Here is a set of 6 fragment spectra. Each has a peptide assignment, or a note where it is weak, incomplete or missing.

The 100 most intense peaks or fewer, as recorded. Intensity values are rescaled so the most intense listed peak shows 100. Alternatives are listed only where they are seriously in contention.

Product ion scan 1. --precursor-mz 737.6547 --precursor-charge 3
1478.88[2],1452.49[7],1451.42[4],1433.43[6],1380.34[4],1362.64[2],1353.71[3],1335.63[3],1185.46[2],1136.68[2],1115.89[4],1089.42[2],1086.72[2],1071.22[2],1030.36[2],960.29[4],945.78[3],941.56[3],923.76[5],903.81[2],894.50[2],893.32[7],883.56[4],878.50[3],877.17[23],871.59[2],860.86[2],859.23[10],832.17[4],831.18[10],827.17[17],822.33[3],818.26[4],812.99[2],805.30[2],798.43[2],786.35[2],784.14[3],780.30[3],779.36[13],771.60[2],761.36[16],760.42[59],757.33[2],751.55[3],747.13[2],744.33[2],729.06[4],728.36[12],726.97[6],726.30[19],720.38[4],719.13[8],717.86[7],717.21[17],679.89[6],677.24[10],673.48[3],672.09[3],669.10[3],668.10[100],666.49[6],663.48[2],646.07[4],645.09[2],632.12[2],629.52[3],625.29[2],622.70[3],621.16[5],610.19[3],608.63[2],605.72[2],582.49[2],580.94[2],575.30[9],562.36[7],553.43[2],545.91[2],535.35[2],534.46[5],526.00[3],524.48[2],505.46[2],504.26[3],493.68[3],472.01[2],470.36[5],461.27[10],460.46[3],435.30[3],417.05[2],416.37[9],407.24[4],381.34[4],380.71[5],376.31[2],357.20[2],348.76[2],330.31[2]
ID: TYT(ph)IC(cam)GTPDYQAPEVIM(ox)R
Match probability: 55%
Competing matches: T(ph)YTIC(cam)GTPDYQAPEVIM(ox)R - 45%
The doubt is over which residue is modified.
Assigned peaks for the leading candidate: 668.10 is y(11)++, 760.42 is y(6), 877.17 is b(7), 726.30 is b(12)++, 717.21 is b(12)-H2O++, 827.17 is y(14)++, 761.36 is y(6) iso1, 779.36 is b(7)-H3PO4, 831.18 is y(7), 859.23 is b(7)-H2O, 461.27 is b(4)-H3PO4, 677.24 is b(12)-H3PO4++, 416.37 is y(7)++, 719.13 is b(5), 621.16 is b(5)-H3PO4, 883.56 is y(15)++, 1451.42 is b(12), 1380.34 is b(11), 832.17 is y(7) iso1, 435.30 is y(3), 780.30 is b(7)-H3PO4 iso1, 1089.42 is b(9)

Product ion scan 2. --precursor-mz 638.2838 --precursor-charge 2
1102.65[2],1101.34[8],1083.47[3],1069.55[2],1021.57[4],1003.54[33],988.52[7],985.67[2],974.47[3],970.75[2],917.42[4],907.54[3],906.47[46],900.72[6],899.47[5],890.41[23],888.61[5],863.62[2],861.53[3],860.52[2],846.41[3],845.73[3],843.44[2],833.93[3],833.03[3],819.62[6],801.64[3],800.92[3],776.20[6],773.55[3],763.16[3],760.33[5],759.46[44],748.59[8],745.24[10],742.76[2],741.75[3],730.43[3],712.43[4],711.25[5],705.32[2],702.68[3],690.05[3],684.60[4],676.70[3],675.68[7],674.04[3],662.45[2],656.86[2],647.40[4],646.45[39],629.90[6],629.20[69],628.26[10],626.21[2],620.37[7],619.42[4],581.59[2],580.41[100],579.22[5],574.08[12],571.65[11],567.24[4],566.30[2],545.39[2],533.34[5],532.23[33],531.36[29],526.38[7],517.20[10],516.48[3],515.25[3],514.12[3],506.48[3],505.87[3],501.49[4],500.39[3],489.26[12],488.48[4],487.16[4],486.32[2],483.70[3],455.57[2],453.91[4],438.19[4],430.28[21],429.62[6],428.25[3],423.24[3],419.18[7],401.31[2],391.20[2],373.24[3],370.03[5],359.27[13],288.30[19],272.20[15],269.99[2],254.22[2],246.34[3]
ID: SS(ph)DFLDTAALR
Match probability: 65%
Competing matches: S(ph)SDFLDTAALR - 35%
The doubt is over which residue is modified.
Assigned peaks for the leading candidate: 629.20 is parent-H2O++, 906.47 is y(8), 759.46 is y(7), 646.45 is y(6), 532.23 is b(5)-H3PO4, 1003.54 is b(10)-H3PO4, 531.36 is y(5), 890.41 is b(9)-H3PO4, 430.28 is y(4), 288.30 is y(2), 272.20 is b(3)-H3PO4, 359.27 is y(3), 489.26 is a(4), 517.20 is b(4), 745.24 is b(6), 1101.34 is b(10), 419.18 is b(4)-H3PO4, 370.03 is b(3), 760.33 is y(7) iso1, 888.61 is y(8)-H2O, 533.34 is b(5)-H3PO4 iso1, 1021.57 is y(9), 917.42 is b(8), 907.54 is y(8) iso1, 846.41 is b(7), 1083.47 is b(10)-H2O

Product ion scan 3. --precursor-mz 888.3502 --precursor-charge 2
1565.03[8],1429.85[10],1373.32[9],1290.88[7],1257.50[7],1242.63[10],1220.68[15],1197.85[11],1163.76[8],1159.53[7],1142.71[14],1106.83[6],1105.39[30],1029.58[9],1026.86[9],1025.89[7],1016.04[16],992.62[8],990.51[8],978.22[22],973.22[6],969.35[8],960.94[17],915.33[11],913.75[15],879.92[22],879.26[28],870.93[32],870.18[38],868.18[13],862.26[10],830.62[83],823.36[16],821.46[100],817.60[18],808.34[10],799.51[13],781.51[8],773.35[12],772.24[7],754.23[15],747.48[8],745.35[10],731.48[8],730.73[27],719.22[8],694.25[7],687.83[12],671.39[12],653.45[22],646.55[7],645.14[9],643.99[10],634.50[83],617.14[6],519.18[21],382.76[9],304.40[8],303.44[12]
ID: VTSTS(ph)DDEGGLDTDAGR
Match probability: 55%
Competing matches: VTS(ph)TSDDEGGLDTDAGR - 25%; VT(ph)STSDDEGGLDTDAGR - 15%
The doubt is over which residue is modified.
Assigned peaks for the leading candidate: 634.50 is y(6), 1105.39 is y(11), 653.45 is b(6)-H2O, 519.18 is y(5), 817.60 is b(8)-H3PO4, 1220.68 is y(12), 1142.71 is b(11), 303.44 is y(3), 671.39 is b(6), 915.33 is b(8), 1029.58 is b(10), 747.48 is y(7), 990.51 is y(10), 694.25 is y(13)++, 1257.50 is b(12), 1159.53 is b(12)-H3PO4

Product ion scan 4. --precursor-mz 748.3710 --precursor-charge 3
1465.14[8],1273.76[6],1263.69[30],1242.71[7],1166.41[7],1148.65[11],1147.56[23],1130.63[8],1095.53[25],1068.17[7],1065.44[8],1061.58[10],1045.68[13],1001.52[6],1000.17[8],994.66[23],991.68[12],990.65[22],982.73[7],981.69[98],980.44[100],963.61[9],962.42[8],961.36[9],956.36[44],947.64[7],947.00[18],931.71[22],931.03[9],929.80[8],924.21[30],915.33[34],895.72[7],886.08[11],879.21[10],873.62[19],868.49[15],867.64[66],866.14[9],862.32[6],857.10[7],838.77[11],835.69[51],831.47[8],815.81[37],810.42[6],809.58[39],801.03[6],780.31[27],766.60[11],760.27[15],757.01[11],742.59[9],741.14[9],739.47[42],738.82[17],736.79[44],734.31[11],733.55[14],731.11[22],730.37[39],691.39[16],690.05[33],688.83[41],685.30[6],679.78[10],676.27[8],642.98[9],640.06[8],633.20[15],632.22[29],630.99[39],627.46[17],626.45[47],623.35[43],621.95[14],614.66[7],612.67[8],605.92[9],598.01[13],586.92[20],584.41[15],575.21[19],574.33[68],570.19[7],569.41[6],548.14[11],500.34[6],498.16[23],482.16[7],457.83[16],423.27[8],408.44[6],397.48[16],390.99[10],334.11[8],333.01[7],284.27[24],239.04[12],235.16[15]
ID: GLLLTQLQLPATY(ph)QEGPSSF
Match probability: 25%
Competing matches: GLLLTQLQLPATYQEGPSS(ph)F - 25%; GLLLTQLQLPAT(ph)YQEGPSSF - 25%; GLLLTQLQLPATYQEGPS(ph)SF - 20%
The doubt is over which residue is modified.
Assigned peaks for the leading candidate: 867.64 is b(8), 626.45 is b(6), 623.35 is y(6), 739.47 is b(7), 1263.69 is y(11), 1095.53 is y(9), 284.27 is b(3), 994.66 is y(8), 627.46 is b(6) iso1, 397.48 is b(4), 868.49 is b(8) iso1, 235.16 is y(2)-H2O, 742.59 is parent-H2O+++, 963.61 is b(9)-NH3, 1166.41 is y(10)

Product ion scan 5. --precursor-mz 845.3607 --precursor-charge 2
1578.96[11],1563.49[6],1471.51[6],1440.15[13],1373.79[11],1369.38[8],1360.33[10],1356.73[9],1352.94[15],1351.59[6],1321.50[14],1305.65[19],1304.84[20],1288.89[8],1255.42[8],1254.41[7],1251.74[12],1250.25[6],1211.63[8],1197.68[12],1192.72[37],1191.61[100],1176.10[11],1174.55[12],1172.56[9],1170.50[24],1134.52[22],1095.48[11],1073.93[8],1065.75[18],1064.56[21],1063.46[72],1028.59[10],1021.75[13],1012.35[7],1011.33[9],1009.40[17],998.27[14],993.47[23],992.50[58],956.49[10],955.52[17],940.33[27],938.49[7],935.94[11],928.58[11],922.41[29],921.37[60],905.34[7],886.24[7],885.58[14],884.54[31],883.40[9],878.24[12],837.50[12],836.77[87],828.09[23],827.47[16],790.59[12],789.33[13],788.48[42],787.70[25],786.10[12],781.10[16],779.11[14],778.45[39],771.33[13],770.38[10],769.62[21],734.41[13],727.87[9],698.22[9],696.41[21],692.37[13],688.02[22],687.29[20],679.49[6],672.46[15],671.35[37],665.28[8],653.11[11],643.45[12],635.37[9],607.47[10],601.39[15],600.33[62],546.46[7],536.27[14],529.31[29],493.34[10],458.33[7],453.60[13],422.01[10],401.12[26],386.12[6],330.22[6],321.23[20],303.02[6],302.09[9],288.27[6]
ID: AM(ox)S(ph)LGAAADNGAAATSSK
Match probability: 99%
Assigned peaks: 1191.61 is y(14), 836.77 is parent-H2O++, 1063.46 is y(12), 600.33 is b(7)-H3PO4, 921.37 is y(10), 992.50 is y(11), 671.35 is b(8)-H3PO4, 1192.72 is y(14) iso1, 884.54 is b(9), 922.41 is y(10) iso1, 529.31 is b(6)-H3PO4, 401.12 is b(4)-H3PO4, 1170.50 is b(14)-H3PO4, 993.47 is y(11) iso1, 1134.52 is y(13), 1064.56 is y(12) iso1, 1304.84 is y(15), 321.23 is y(3), 1305.65 is y(15) iso1, 601.39 is b(7)-H3PO4 iso1, 672.46 is b(8)-H3PO4 iso1, 998.27 is b(10), 885.58 is b(9) iso1, 692.37 is y(8), 1174.55 is y(14)-NH3, 1197.68 is b(13), 1373.79 is y(16)-H3PO4, 653.11 is y(15)++, 493.34 is y(5), 422.01 is y(4), 1028.59 is b(12)-H3PO4, 698.22 is b(7), 635.37 is y(7), 1369.38 is b(15), 546.46 is y(6)-H2O, 458.33 is b(5)-H3PO4, 288.27 is b(3)-H3PO4, 1471.51 is y(16), 386.12 is b(3), 1351.59 is b(15)-H2O

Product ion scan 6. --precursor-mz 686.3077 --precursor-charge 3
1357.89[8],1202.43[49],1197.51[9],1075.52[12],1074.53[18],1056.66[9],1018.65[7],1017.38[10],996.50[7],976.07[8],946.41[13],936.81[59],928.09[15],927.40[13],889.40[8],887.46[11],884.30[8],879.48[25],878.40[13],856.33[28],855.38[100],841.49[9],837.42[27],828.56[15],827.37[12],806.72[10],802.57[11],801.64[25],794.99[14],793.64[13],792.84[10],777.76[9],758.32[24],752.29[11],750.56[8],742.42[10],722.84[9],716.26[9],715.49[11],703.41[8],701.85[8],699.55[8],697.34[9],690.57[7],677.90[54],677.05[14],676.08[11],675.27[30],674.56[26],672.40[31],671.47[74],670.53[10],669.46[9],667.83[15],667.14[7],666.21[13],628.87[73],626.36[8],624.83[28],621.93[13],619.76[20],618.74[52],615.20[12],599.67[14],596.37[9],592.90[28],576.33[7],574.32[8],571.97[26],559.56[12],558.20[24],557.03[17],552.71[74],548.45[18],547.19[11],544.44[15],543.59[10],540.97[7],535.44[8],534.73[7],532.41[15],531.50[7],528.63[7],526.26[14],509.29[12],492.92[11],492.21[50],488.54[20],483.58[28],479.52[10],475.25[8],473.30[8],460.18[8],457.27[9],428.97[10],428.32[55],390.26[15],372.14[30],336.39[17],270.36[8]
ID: GQPGDGS(ph)GPLQQPSPAMPGAK
Match probability: 99%
Assigned peaks: 855.38 is y(9), 552.71 is b(12)-H3PO4++, 671.47 is y(7), 936.81 is y(19)++, 428.32 is y(9)++, 492.21 is y(10)++, 1202.43 is b(12), 672.40 is y(7) iso1, 372.14 is y(4), 856.33 is y(9) iso1, 837.42 is y(9)-H2O, 758.32 is y(8), 946.41 is b(10), 742.42 is b(15)++, 777.76 is b(16)++, 574.32 is y(6), 528.63 is b(11)-H2O++

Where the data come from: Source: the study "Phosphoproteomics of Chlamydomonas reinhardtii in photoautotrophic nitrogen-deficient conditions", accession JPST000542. The study asks which phosphorylation events depend on the kinase TAR1 in Chlamydomonas reinhardtii under photoautotrophic nitrogen-deficient conditions with air containing 5% CO2. Wild type, the tar1-1 mutant and a third line (C1, probably a complemented line) were sampled at 0, 0.5 and 6 h, with four replicates each, for phosphoproteomics. Phosphopeptide-enriched digests of Chlamydomonas cells analysed by LC-MS/MS on an LTQ Orbitrap. Recorded for this sample: organism: Chlamydomonas reinhardtii; material: cells; genotype: tar1-1 mutant; medium: photoautotrophic, nitrogen-deficient, air with 5% CO2. The peptides result from digestion with trypsin. Data were collected on LTQ Orbitrap. Fragments were measured at unit resolution, so match them within 0.5 m/z.